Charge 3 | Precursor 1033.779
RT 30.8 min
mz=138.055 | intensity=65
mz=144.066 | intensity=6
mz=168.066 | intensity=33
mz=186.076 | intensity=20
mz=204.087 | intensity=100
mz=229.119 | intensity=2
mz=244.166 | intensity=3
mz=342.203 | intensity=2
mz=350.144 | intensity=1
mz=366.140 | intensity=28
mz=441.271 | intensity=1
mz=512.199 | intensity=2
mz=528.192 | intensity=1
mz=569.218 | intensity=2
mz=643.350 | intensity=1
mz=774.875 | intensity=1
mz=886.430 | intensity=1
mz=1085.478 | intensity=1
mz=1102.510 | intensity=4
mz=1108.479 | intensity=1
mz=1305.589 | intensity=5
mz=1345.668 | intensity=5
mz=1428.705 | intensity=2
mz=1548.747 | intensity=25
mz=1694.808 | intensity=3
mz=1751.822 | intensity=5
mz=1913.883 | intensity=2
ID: VELVAMNETDPK, glycosylated (about 1753 Da of glycan, composition uncertain), taking the precursor as the M+1 isotope peak
How sure: strong, 90%
Fragment ions:
- 204.087: oxonium HexNAc
- 138.055: oxonium HexNAc fragment
- 168.066: oxonium HexNAc-2H2O
- 366.140: oxonium HexHexNAc
- 1548.747: Y1+
- 186.076: oxonium HexNAc-H2O
- 144.066: oxonium HexNAc fragment
- 1345.668: Y0+
- 1751.822: Y2+
- 1102.510: b10+
- 244.166: y2+
- 1694.808: Y1+Fuc+
- 512.199: oxonium HexHexNAcFuc
- 229.119: b2+
- 1913.883: Y3+
- 342.203: b3+
- 528.192: oxonium Hex2HexNAc
- 643.350: b6+
- 1085.478: b10-NH3+
- 886.430: b8+
- 441.271: b4+
- 774.875: Y1++

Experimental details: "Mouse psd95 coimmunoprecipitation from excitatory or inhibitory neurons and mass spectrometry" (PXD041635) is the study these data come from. The biological source of the sample is Mus musculus. Recorded for this sample: genotype: PSD95-GFP knock-in, Cre in vGAT inhibitory neurons; neuron type: inhibitory; extract: GFP nanobody pull-down of PSD95 complexes. The proteins underwent trypsin digestion. Acquisition details: instrument LTQ, fragmentation HCD.